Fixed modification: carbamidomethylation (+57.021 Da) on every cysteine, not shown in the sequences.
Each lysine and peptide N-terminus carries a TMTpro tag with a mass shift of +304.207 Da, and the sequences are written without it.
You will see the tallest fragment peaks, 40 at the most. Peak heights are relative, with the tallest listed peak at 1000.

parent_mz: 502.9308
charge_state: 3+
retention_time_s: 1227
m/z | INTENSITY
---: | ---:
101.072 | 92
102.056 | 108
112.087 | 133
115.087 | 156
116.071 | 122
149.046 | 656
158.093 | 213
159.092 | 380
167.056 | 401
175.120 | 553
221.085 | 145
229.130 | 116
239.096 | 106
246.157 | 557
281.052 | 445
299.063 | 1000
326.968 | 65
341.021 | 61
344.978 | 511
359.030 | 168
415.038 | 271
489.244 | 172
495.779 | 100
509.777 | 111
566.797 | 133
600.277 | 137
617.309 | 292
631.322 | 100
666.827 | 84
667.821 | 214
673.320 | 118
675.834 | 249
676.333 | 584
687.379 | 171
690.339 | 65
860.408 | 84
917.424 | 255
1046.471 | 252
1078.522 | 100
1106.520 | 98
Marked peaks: y1 +R at 175.120 | y2 +A at 246.157 | y4 +NE at 489.244 | y5 +Q at 617.309 | y7 +GW at 860.408 | y8 +G at 917.424 | y9 +E at 1046.471 | b6++ at 509.777 | b7++ +N at 566.797 | b8++ +E at 631.322 | y1-NH3 at 158.093 | y2-NH3 at 229.130 | y5-NH3 at 600.277 | b4-NH3 at 687.379 | Q immonium at 101.072 | E immonium at 102.056 | R-NH3 immonium at 112.087 | W immonium at 159.092
Sequence: REGGWQNEAR (99%)
PTMs: only the fixed ones | Theoretical neutral mass: 1505.7660 Da | Matched intensity: 40% | Cleavages seen: 8 of 9 | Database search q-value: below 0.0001 | Protein's organism: Mus musculus | Order taken from the database: G4-W5

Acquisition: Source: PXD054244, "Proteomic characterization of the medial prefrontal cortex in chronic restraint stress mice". The material is from Mus musculus. Conditions of this sample: material: medial prefrontal cortex. Proteins were proteolysed with trypsin. Acquired on Orbitrap Fusion Lumos.